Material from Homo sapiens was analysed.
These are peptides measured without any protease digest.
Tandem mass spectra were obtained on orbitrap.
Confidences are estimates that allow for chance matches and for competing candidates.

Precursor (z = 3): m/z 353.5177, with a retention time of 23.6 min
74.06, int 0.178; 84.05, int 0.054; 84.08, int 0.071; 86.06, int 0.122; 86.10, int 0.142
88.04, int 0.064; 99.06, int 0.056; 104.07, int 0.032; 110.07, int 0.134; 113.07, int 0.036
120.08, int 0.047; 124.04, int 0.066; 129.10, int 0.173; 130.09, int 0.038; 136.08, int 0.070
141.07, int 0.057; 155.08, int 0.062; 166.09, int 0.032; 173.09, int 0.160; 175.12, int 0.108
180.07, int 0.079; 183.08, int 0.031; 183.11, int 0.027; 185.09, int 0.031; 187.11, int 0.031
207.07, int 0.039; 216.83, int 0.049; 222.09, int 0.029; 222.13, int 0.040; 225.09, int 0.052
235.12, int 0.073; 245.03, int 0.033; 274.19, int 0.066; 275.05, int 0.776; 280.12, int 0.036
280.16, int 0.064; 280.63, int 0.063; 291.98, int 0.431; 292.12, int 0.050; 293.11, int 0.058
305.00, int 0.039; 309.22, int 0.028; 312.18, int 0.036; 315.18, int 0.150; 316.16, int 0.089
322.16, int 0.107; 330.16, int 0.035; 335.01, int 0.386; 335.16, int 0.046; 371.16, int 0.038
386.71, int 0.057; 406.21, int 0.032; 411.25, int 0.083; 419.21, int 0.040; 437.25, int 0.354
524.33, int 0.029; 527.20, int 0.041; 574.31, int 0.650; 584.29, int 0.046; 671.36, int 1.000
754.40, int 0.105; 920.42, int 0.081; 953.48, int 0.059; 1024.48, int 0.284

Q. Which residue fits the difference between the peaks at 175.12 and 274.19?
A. Peak-to-peak difference 99.07; matches valine (V), residue mass 99.07.

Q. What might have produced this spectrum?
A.
  NATTPHYVR - 99%

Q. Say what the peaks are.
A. 175.12: y1 | 274.19: y2 | 437.25: y3 | 574.31: y4 | 671.36: y5 | 386.71: y6++ | 754.40: y6-H2O | 110.07: immonium H | 136.08: immonium Y

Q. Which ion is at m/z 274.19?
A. m/z 274.19 is labelled y2, which refers to the last 2 residues (VR), charge 1+.

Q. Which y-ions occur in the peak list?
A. y1, y2, y3, y4, y5 and y6.

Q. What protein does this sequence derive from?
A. Unconventional myosin-Va (MYO5A, Q9Y4I1), residues 651 to 659; the same sequence is also encoded elsewhere (other genes: 2).